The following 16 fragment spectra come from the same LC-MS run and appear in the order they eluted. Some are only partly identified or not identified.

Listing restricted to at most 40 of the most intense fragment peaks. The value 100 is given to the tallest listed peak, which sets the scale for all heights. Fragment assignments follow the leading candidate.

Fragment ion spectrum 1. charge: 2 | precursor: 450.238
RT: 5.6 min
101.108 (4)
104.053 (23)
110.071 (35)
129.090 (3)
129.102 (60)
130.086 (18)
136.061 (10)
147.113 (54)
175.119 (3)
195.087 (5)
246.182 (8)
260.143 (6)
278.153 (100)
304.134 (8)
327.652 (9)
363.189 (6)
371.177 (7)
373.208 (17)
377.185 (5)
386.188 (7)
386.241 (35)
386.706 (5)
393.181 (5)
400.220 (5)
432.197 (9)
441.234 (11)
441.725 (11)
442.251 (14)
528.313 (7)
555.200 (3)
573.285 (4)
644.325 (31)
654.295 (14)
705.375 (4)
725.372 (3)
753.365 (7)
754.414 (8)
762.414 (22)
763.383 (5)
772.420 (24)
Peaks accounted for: 147.113 -> y1, 246.182 -> y2, 762.414 -> y7, 195.087 -> b2, 654.295 -> b6, 327.652 -> b6^2+, 753.365 -> b7, 377.185 -> b7^2+, 129.102 -> y1-H2O, 130.086 -> y1-NH3, 725.372 -> a7, 441.234 -> precursor-H2O^2+, 441.725 -> precursor-NH3^2+, 101.108 -> Imm-K, 110.071 -> Imm-H
Peptide call: HGSRSEVK
Chance of being right: 95%
PTMs: none

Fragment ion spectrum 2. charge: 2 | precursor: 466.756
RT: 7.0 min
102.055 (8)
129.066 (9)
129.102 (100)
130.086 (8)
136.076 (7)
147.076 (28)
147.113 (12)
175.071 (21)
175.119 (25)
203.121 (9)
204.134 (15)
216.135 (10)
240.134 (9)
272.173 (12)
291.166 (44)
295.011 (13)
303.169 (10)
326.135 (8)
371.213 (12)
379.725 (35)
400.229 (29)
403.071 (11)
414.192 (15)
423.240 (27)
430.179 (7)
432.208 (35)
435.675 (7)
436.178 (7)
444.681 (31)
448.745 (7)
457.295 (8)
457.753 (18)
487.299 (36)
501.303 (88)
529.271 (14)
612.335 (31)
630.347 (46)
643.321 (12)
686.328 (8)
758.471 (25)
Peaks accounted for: 147.113 -> y1, 204.134 -> y2, 291.166 -> y3, 501.303 -> y5, 630.347 -> y6, 379.725 -> y7^2+, 423.240 -> y8^2+, 175.071 -> b2, 303.169 -> b3, 432.208 -> b4, 129.102 -> y1-H2O, 130.086 -> y1-NH3, 612.335 -> y6-H2O, 371.213 -> y7-NH3^2+, 147.076 -> a2, 457.753 -> precursor-H2O^2+, 216.135 -> int. SK, 102.055 -> Imm-E
Peptide call: SSKEPISGK
Chance of being right: 99%
PTMs: none

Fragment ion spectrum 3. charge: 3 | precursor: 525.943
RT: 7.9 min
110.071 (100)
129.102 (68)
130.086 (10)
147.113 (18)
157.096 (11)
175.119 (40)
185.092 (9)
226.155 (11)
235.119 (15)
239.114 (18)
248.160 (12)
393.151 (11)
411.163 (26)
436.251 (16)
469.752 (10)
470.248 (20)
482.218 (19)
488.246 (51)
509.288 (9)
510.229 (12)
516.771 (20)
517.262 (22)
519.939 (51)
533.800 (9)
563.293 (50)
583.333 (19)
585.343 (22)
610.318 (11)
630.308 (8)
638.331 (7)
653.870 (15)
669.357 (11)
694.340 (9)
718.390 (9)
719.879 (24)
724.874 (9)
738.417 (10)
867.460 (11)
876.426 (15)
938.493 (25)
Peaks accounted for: 147.113 -> y1, 248.160 -> y2, 610.318 -> y5, 738.417 -> y6, 867.460 -> y7, 938.493 -> y8, 469.752 -> y8^2+, 533.800 -> y9^2+, 583.333 -> y10^2+, 669.357 -> y12^2+, 719.879 -> y13^2+, 239.114 -> b2, 411.163 -> b4, 510.229 -> b5, 638.331 -> b6, 129.102 -> y1-H2O, 130.086 -> y1-NH3, 393.151 -> b4-H2O, 519.939 -> precursor-H2O^3+, 110.071 -> Imm-H
Peptide call: HTGDVKAEKNTFTK
Chance of being right: 99%
PTMs: none

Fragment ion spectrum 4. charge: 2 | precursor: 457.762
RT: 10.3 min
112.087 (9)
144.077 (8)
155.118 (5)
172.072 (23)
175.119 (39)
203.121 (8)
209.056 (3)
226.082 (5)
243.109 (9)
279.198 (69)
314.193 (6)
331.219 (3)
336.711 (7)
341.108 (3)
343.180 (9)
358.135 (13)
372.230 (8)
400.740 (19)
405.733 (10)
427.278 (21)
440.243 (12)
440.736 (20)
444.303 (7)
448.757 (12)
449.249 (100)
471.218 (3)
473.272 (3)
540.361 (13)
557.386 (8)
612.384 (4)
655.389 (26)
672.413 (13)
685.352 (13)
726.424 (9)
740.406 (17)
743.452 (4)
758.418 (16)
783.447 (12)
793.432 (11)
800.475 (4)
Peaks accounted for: 175.119 -> y1, 331.219 -> y2, 444.303 -> y3, 557.386 -> y4, 279.198 -> y4^2+, 672.413 -> y5, 336.711 -> y5^2+, 743.452 -> y6, 372.230 -> y6^2+, 800.475 -> y7, 400.740 -> y7^2+, 172.072 -> b2, 243.109 -> b3, 358.135 -> b4, 471.218 -> b5, 740.406 -> b7, 314.193 -> y2-NH3, 427.278 -> y3-NH3, 540.361 -> y4-NH3, 655.389 -> y5-NH3, 726.424 -> y6-NH3, 783.447 -> y7-NH3, 226.082 -> b3-NH3, 341.108 -> b4-NH3, 144.077 -> a2, 448.757 -> precursor-H2O^2+, 449.249 -> precursor-NH3^2+, 112.087 -> Imm-R-NH3
Peptide call: NGADIIRR
Chance of being right: 99%
PTMs: none

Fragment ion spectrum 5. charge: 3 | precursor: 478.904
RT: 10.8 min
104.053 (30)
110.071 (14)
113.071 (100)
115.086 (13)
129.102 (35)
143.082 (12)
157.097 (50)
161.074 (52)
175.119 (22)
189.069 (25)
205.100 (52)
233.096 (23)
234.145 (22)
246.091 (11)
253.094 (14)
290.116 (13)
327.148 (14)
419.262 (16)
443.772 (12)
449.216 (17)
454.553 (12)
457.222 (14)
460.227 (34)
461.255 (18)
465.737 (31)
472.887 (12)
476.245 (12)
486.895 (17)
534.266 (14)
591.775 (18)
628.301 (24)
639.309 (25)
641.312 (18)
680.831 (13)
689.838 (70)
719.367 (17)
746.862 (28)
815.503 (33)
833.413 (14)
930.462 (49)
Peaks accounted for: 175.119 -> y1, 476.245 -> y4, 639.309 -> y5, 628.301 -> b5
Peptide call: IRNDEPAYETAR
Chance of being right: 90%
PTMs: none
Further peaks fit a co-eluting peptide: GMTMNPVDHPNGGGEGKSK (4+), giving 189.069 -> b2, 234.145 -> y2, 290.116 -> b3, 419.262 -> y4, 719.367 -> y8, 833.413 -> y9, 930.462 -> y10

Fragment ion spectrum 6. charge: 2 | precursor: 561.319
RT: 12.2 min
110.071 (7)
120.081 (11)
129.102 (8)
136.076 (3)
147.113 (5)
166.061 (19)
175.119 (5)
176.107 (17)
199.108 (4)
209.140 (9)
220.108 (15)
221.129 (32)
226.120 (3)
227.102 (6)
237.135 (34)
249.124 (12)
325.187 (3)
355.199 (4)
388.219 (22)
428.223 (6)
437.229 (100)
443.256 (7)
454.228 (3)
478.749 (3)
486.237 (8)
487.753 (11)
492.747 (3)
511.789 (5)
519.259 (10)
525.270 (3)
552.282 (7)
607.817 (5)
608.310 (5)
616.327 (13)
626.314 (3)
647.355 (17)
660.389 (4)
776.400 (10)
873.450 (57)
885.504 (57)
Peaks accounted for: 147.113 -> y1, 660.389 -> y6, 885.504 -> y8, 443.256 -> y8^2+, 511.789 -> y9^2+, 237.135 -> b2, 129.102 -> y1-H2O, 209.140 -> a2, 325.187 -> int. PQV, 454.228 -> int. PQVE, 525.270 -> int. PQVEA, 626.314 -> int. PQVEAT, 110.071 -> Imm-H
Peptide call: VHPQVEATLK
Chance of being right: 90%
PTMs: none

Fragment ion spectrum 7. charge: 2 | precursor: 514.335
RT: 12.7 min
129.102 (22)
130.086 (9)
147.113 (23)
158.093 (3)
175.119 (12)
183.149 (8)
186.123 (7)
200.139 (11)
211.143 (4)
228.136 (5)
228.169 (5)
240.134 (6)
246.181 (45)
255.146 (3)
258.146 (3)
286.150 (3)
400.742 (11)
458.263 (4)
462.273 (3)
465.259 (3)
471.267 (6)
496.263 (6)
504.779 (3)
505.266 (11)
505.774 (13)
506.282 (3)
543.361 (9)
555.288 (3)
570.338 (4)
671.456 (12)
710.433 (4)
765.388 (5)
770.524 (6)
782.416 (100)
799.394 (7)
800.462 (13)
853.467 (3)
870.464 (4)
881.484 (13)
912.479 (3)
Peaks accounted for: 175.119 -> y1, 543.361 -> y5, 671.456 -> y6, 770.524 -> y7, 258.146 -> b3, 158.093 -> y1-NH3, 240.134 -> b3-H2O
Peptide call: GTVVKAVVVR
Chance of being right: 90%
PTMs: none
Further peaks fit a co-eluting peptide: NLSRVPDVK (2+), giving 147.113 -> y1, 228.136 -> b2, 246.181 -> y2, 458.263 -> y4, 471.267 -> b4, 570.338 -> b5, 782.416 -> b7, 800.462 -> y7, 881.484 -> b8

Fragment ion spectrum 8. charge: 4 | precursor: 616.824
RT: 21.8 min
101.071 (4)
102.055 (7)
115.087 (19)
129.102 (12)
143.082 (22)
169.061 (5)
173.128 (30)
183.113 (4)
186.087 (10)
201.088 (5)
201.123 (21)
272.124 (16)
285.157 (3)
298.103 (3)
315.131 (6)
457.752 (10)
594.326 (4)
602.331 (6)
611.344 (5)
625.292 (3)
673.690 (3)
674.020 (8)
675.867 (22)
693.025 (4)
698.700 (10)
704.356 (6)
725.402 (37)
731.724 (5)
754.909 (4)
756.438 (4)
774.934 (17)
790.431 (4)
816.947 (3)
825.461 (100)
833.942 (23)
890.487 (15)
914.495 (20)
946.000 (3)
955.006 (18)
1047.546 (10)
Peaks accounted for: 704.356 -> y6, 914.495 -> y8, 457.752 -> y8^2+, 754.909 -> y13^2+, 790.431 -> y14^2+, 833.942 -> y15^2+, 890.487 -> y16^2+, 955.006 -> y17^2+, 1047.546 -> y19^2+, 698.700 -> y19^3+, 731.724 -> y20^3+, 143.082 -> b2, 272.124 -> b3, 129.102 -> y1-H2O, 946.000 -> y17-H2O^2+, 115.087 -> a2, 285.157 -> int. VGQ, 315.131 -> int. GQE, 101.071 -> Imm-Q, 102.055 -> Imm-E
Peptide call: AAEVGQELSASHELKPIAQETQK
Chance of being right: 90%
PTMs: none

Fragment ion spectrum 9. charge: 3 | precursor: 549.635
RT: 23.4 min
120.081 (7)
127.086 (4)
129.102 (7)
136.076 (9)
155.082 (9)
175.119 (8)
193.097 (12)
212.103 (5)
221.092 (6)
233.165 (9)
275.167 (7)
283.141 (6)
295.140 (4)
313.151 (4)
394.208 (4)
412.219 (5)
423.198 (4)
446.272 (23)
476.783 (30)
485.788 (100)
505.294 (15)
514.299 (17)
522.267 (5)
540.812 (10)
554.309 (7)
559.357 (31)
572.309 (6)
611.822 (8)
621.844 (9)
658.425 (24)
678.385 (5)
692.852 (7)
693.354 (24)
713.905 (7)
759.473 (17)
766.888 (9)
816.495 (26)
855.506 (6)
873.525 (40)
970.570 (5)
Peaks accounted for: 175.119 -> y1, 572.309 -> y9^2+, 621.844 -> y10^2+, 678.385 -> y11^2+, 713.905 -> y12^2+, 221.092 -> b2, 193.097 -> a2, 136.076 -> Imm-Y
Peptide call: GYALVENQDKQLIR
Chance of being right: 90%
PTMs: none
Further peaks fit a co-eluting peptide: AGPGGTVIGTLR (2+), giving 283.141 -> b4, 446.272 -> y4, 559.357 -> y5, 658.425 -> y6, 759.473 -> y7, 816.495 -> y8, 970.570 -> y10

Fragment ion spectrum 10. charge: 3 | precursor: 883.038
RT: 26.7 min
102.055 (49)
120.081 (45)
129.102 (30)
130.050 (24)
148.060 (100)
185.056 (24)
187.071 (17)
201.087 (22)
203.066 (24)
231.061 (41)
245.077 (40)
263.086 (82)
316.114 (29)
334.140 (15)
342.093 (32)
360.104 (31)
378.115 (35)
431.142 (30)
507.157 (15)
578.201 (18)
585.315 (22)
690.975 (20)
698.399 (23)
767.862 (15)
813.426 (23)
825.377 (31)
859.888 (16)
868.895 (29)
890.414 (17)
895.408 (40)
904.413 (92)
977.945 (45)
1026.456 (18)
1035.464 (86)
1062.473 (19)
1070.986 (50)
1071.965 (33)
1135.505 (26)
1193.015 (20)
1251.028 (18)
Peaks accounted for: 148.060 -> y1, 263.086 -> y2, 378.115 -> y3, 507.157 -> y4, 578.201 -> y5, 585.315 -> b5, 698.399 -> b6, 813.426 -> b7, 767.862 -> b13^2+, 825.377 -> b14^2+, 868.895 -> b15^2+, 904.413 -> b16^2+, 977.945 -> b17^2+, 1035.464 -> b18^2+, 1070.986 -> b19^2+, 1135.505 -> b20^2+, 1193.015 -> b21^2+, 130.050 -> y1-H2O, 245.077 -> y2-H2O, 360.104 -> y3-H2O, 859.888 -> b15-H2O^2+, 895.408 -> b16-H2O^2+, 1026.456 -> b18-H2O^2+, 1062.473 -> b19-NH3^2+, 185.056 -> int. DS-H2O, 187.071 -> int. DA, 201.087 -> int. AE, 203.066 -> int. DS, 231.061 -> int. DD, 316.114 -> int. DAE, 334.140 -> int. AFD, 431.142 -> int. DAED, 102.055 -> Imm-E, 120.081 -> Imm-F
Peptide call: KFTAHLDKDFDSEDSAFDAEDDE
Chance of being right: 99%
PTMs: none

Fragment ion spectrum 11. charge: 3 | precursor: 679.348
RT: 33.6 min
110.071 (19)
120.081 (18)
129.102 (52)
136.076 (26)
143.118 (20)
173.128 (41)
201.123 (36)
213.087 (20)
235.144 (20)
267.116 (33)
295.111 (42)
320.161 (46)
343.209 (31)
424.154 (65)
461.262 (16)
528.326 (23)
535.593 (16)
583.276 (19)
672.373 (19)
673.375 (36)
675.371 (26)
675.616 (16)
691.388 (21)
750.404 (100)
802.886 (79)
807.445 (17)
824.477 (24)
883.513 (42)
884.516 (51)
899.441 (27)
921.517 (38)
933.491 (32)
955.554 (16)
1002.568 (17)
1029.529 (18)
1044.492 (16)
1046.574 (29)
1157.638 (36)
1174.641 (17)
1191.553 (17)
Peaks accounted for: 343.209 -> y3, 528.326 -> y5, 691.388 -> y6, 933.491 -> y8, 1046.574 -> y9, 1174.641 -> y10, 750.404 -> y13^2+, 295.111 -> b2, 424.154 -> b3, 267.116 -> a2, 120.081 -> Imm-F, 136.076 -> Imm-Y
Peptide call: M(ox)FEIPDIQLNQYGKPAR
Chance of being right: 99%
PTMs: oxidation on M1

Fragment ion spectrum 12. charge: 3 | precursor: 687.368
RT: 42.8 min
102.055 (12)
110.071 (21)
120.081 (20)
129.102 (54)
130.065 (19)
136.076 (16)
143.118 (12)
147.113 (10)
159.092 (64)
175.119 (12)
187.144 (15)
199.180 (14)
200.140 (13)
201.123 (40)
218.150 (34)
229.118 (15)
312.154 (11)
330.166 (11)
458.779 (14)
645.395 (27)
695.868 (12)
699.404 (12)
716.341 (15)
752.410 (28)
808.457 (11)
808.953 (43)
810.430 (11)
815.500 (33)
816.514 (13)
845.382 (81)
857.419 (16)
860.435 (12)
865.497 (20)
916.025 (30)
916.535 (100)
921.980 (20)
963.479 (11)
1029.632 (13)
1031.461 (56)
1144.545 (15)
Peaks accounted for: 147.113 -> y1, 218.150 -> y2, 645.395 -> y6, 815.500 -> y8, 458.779 -> y9^2+, 1029.632 -> y10, 716.341 -> b6, 845.382 -> b7, 1031.461 -> b8, 1144.545 -> b9, 921.980 -> b16^2+, 129.102 -> y1-H2O, 200.140 -> y2-H2O, 201.123 -> y2-NH3, 229.118 -> int. ID, 102.055 -> Imm-E, 159.092 -> Imm-W
Peptide call: ADREMLEWLTGIAKIDAK
Chance of being right: 90%
PTMs: none

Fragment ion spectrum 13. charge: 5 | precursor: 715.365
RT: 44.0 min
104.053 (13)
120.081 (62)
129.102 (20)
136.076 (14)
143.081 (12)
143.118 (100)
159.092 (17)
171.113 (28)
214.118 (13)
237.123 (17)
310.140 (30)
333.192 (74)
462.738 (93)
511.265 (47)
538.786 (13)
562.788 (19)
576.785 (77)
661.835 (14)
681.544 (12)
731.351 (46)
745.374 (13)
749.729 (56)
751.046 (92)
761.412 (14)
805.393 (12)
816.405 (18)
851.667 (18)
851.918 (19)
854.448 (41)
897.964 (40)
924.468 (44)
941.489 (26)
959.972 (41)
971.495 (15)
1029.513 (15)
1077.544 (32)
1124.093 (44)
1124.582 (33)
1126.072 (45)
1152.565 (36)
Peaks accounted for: 333.192 -> y2, 761.412 -> y11^2+, 854.448 -> y13^2+, 897.964 -> y14^2+, 971.495 -> y15^2+, 1077.544 -> y17^2+, 1126.072 -> y18^2+, 751.046 -> y18^3+, 171.113 -> b2, 661.835 -> b12^2+, 816.405 -> b15^2+, 129.102 -> y1-H2O, 538.786 -> b10-H2O^2+, 143.118 -> a2, 310.140 -> int. PPD, 104.053 -> Imm-M, 120.081 -> Imm-F, 136.076 -> Imm-Y, 159.092 -> Imm-W
Peptide call: AVPGFRLTHDPMPPDFSGEDYLKRLWVDWK
Chance of being right: 90%
PTMs: none

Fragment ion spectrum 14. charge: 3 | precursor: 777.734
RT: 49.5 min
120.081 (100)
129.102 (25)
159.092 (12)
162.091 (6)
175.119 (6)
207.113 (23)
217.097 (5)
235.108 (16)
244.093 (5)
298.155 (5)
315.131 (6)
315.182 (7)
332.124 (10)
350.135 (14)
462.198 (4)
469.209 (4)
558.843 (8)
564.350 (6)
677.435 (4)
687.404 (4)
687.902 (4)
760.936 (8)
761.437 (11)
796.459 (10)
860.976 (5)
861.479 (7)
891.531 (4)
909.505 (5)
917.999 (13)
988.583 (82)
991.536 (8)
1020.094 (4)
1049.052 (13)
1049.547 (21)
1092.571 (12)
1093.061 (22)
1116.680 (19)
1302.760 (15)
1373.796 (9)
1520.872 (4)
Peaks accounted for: 175.119 -> y1, 564.350 -> y4, 677.435 -> y5, 891.531 -> y7, 988.583 -> y8, 1116.680 -> y9, 558.843 -> y9^2+, 1302.760 -> y10, 1373.796 -> y11, 687.404 -> y11^2+, 1520.872 -> y12, 760.936 -> y12^2+, 796.459 -> y13^2+, 860.976 -> y14^2+, 917.999 -> y15^2+, 991.536 -> y16^2+, 1049.052 -> y17^2+, 1092.571 -> y18^2+, 235.108 -> b2, 350.135 -> b3, 217.097 -> b2-H2O, 332.124 -> b3-H2O, 207.113 -> a2, 244.093 -> int. NE, 315.131 -> int. NEA, 315.182 -> int. WK, 462.198 -> int. FNEA, 120.081 -> Imm-F, 159.092 -> Imm-W, 687.902 -> y11^2+ 13C, 761.437 -> y12^2+ 13C, 861.479 -> y14^2+ 13C, 1049.547 -> y17^2+ 13C
Peptide call: FSDFNEAFAWKPDVIYLLR
Chance of being right: 99%
PTMs: none

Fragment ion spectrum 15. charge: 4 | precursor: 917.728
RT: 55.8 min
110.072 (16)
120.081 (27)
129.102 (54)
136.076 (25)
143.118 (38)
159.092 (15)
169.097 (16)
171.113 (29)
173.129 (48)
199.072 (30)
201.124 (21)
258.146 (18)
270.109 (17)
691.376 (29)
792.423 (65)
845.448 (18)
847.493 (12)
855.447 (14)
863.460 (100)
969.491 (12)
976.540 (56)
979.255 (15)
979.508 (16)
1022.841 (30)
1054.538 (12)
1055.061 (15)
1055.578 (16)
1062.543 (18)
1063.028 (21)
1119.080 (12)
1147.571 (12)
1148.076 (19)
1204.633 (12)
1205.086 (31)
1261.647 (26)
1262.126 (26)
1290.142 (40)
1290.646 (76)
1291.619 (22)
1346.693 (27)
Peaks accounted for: 691.376 -> y6, 792.423 -> y7, 863.460 -> y8, 976.540 -> y9, 171.113 -> b2, 1054.538 -> b19^2+, 1147.571 -> b21^2+, 1290.142 -> b24^2+, 845.448 -> y8-H2O, 143.118 -> a2, 169.097 -> int. AP, 173.129 -> int. VT-CO, 201.124 -> int. VT, 110.072 -> Imm-H, 120.081 -> Imm-F, 1148.076 -> b21^2+ 13C, 1290.646 -> b24^2+ 13C
Peptide call: VAPDVTDEHIAELSRVFLDEGLDGLIATNTTLSR
Chance of being right: 90%
PTMs: none

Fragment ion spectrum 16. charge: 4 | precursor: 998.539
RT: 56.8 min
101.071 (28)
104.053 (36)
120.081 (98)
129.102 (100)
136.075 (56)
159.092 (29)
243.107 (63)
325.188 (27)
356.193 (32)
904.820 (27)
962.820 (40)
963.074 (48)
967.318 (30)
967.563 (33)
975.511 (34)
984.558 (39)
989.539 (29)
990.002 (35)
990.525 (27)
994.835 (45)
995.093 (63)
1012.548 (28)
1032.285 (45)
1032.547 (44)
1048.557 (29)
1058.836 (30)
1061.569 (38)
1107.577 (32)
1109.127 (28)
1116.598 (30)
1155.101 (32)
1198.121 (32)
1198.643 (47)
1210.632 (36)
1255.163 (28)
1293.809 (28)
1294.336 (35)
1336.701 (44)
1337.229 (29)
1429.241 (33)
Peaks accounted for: 1012.548 -> y18^2+, 1198.121 -> y23^2+, 1429.241 -> y26^2+, 243.107 -> b3, 356.193 -> b4, 129.102 -> y1-H2O, 990.525 -> y9-H2O, 325.188 -> int. PQV, 101.071 -> Imm-Q, 104.053 -> Imm-M, 120.081 -> Imm-F, 136.075 -> Imm-Y, 159.092 -> Imm-W
Peptide call: NGAIILLDPQVWYLSGGGIISLNKMISEVEAAFTDKK
Chance of being right: 60%

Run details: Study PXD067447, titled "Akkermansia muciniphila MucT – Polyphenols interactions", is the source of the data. The material is from Akkermansia muciniphila ATCC BAA-835. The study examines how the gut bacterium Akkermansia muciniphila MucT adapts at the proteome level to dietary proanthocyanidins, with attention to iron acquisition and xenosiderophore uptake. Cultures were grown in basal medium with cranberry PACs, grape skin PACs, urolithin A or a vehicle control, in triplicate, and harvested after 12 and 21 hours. Recorded for this sample: strain: MucT (ATCC BAA-835); material: cells; medium: basal medium; treatment: vehicle control; time: 21 h. Cleavage enzyme: trypsin. Fragmentation was carried out by HCD, with Orbitrap Exploris 480 as the instrument.